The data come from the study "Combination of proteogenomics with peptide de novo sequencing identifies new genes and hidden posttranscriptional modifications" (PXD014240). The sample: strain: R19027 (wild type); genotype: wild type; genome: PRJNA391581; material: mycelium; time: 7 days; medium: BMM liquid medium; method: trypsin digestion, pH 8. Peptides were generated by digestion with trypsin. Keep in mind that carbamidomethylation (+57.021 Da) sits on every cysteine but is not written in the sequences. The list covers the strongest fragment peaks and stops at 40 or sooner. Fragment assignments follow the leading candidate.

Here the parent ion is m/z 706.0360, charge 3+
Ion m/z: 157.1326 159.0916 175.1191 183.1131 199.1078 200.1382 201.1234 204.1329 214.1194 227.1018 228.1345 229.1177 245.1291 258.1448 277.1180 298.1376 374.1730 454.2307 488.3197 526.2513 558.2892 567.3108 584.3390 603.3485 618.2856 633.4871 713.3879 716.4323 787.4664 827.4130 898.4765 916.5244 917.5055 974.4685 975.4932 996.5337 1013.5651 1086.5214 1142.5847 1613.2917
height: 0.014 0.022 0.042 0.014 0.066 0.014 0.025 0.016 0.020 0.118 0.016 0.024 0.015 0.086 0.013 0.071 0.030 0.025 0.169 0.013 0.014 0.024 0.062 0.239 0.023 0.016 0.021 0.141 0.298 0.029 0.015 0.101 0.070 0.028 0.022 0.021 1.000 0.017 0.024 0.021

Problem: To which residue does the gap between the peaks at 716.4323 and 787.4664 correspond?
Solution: Here the gap is 71.0341, a match for alanine (A) with its residue mass of 71.0371.

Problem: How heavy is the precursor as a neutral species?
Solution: M = (m/z − 1.00728) × 3 = 2115.086 Da.

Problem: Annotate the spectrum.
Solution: y1 175.1191, int. SL-H2O 183.1131, int. EP-CO 199.1078, int. NI-CO 200.1382, int. SL 201.1234, int. VN 214.1194, int. EP 227.1018, int. NI 228.1345, int. ID 229.1177, b3 258.1448, int. FE 277.1180, int. PEA 298.1376, int. FEP 374.1730, b5-NH3 454.2307, y4 488.3197, int. PEAID 526.2513, b6-NH3 567.3108, b6 584.3390, y5 603.3485, b7 713.3879, y6 716.4323, y7 787.4664, b8 827.4130, y8 916.5244, y9-NH3 996.5337, y9 1013.5651, b10-NH3 1086.5214

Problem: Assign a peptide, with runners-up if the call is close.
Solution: SGIVNIENFEPEAIDSLIR
Confidence: 98%